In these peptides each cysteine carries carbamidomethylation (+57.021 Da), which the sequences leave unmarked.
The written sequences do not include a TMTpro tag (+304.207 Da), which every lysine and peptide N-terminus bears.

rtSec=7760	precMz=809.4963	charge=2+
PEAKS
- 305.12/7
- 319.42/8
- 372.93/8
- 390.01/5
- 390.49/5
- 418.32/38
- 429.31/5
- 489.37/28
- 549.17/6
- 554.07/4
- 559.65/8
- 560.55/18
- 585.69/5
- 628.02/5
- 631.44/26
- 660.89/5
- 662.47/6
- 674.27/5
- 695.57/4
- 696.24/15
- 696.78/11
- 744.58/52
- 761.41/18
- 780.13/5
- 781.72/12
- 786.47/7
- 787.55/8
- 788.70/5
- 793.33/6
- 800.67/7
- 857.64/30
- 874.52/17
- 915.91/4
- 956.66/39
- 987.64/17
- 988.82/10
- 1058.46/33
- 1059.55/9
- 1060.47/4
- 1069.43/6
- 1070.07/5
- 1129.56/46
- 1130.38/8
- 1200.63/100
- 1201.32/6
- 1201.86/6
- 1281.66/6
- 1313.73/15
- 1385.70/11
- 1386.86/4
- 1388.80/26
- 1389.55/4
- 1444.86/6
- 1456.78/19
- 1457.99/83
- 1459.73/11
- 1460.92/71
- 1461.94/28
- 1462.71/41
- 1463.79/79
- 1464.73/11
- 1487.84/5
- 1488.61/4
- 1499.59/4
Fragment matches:
y5	549.17
y6 +L	662.47
y7 +V	761.41
y8 +I	874.52
y9 +L	987.64
y10 +A	1058.46
y11 +A	1129.56
y12 +A	1200.63
b1 +L	418.32
b2 +A	489.37
b3 +A	560.55
b4 +A	631.44
b5 +L	744.58
b6 +I	857.64
b7 +V	956.66
b11	1386.86
precursor-H2O++	800.67
y9 isotope	988.82
y10 isotope	1059.55
y11 isotope	1130.38
Peptide call: LAAALIVLTESGR
Probability correct: 0.99
Next best: -
PTMs: only the fixed ones
Precursor mass error: -0.3 ppm
Share of listed intensity explained: 46%
Bond coverage: 9 of 12
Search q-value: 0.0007
From protein: Isoform M1 of Pyruvate kinase PKM (Pkm, P52480-2)
Species: Mus musculus
Termini: one end was not made by the enzyme

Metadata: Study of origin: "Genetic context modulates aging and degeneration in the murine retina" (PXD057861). The sample was obtained from Mus musculus. Sample details: material: retina; mixed conditions: nine mouse strains at 4, 12 and 18 months, both sexes, plus pooled carrier channel. The peptides result from digestion with trypsin. Peptides were fragmented with CID and the spectra were recorded on Orbitrap Eclipse. Expect fragment mass errors of up to 0.5 m/z.